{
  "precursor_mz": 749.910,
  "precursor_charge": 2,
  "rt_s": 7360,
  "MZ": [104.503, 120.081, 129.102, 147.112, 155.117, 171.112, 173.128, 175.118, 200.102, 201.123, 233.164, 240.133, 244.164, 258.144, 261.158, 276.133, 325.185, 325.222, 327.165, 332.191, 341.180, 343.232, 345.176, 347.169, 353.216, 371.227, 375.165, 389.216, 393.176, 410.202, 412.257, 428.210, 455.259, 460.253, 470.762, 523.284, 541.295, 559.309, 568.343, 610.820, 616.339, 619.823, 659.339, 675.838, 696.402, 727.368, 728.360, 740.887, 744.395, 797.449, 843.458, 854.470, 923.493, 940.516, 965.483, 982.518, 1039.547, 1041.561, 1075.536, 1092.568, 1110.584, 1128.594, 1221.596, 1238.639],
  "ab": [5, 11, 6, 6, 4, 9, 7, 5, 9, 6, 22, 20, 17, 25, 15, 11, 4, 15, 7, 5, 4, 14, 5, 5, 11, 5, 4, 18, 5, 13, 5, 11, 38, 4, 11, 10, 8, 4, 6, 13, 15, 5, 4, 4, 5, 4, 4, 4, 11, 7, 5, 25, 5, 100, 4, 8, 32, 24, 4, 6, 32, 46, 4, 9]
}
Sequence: LGSVTTPVQGNLNAK - 0.99
Elemental formula: C64H111N19O22
Share of listed intensity explained: 35%
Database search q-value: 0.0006
Measured neutral mass: 1497.805 Da
Order not shown by the fragments: L1-G2, V4-T5, N11-L12, N13-A14
Interpreted peaks: b10+ 940.516, b3+ 258.144, y10+ 1041.561, b3-H2O+ 240.133, y6+ 616.339, y7+ 744.395, y9++ 470.762, b2+ 171.112, b6-H2O+ 541.295, y2-NH3+ 201.123, y1-H2O+ 129.102, y1+ 147.112, y8+ 843.458, int. GSVT 345.176, y3+ 332.191, int. PVQ 325.185, b6+ 559.309, y7-NH3+ 727.368

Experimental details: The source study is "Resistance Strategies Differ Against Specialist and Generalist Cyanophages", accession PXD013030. The sample: organism: Synechococcus; treatment: cyanophage infection. Digestion: trypsin. Precursors were fragmented using HCD; instrument: Q Exactive.